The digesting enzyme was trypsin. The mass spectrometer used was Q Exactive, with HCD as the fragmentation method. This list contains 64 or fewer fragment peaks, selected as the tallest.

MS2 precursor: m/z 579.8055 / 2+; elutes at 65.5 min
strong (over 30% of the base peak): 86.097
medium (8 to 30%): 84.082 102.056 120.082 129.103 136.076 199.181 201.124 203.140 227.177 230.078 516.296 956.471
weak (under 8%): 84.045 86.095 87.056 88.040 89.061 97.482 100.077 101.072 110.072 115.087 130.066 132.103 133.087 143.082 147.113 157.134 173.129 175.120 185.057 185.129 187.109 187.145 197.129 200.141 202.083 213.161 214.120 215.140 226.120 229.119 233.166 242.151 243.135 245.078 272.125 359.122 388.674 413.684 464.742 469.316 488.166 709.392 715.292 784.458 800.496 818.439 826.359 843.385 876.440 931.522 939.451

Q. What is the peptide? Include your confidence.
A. NDEELNKLLA
ID confidence: 99%

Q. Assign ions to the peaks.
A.
- imm(E-H2O), 84.05
- imm(K-NH3), 84.08
- imm(L/I), 86.10
- a1, 87.06
- imm(D), 88.04
- imm(E), 102.06
- y2-H2O, 185.13
- a2, 202.08
- y2, 203.14
- b2, 230.08
- b3, 359.12
- b7-NH3^2+, 413.68
- internal LNKL, 469.32
- b4, 488.17
- b6, 715.29
- y7, 800.50
- b7-NH3, 826.36
- b7, 843.39
- b8-NH3, 939.45
- b8, 956.47